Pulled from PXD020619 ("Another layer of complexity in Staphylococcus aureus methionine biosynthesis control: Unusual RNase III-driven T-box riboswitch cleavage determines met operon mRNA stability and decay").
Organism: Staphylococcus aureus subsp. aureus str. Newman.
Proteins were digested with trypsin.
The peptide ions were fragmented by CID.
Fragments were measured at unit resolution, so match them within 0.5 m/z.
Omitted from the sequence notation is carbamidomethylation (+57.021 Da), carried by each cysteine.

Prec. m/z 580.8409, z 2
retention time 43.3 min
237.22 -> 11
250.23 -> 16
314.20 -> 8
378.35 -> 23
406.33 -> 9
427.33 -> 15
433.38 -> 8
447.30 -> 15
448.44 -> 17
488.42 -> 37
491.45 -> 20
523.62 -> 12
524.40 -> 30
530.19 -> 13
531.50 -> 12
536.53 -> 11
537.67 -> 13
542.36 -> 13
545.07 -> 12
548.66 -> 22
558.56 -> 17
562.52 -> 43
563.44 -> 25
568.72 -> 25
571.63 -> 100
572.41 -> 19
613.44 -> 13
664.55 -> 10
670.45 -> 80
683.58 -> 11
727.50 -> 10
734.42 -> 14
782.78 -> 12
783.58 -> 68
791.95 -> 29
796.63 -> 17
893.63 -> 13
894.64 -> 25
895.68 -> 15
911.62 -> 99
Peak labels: 314.20 = y2 +ER[Label:13C(6)15N(4)]; 427.33 = y3 +I; 542.36 = y4 +D; 613.44 = y5 +A; 670.45 = y6 +G; 783.58 = y7 +L; 911.62 = y8 +Q; 250.23 = b2 +LK[Label:13C(6)15N(2)]; 378.35 = b3 +Q; 491.45 = b4 +L; 734.42 = b7 +GAD; 531.50 = b5-NH3; 524.40 = y9^2 or y4-H2O; 571.63 = parent-H2O^2
Sequence: LK[Label:13C(6)15N(2)]QLGADIER[Label:13C(6)15N(4)] [0.99]
Monoisotopic mass: 1159.6680 Da; Share of listed intensity explained: 53%; Cleavages seen: 7 of 9; Protein match: UDP-N-acetylglucosamine 1-carboxyvinyltransferase 1 (murA1, Q931H5); Position in protein: 409-418; Organism: Staphylococcus aureus; Precursor neutral mass: 1159.667 Da; Order taken from the database: L1-K2, E9-R10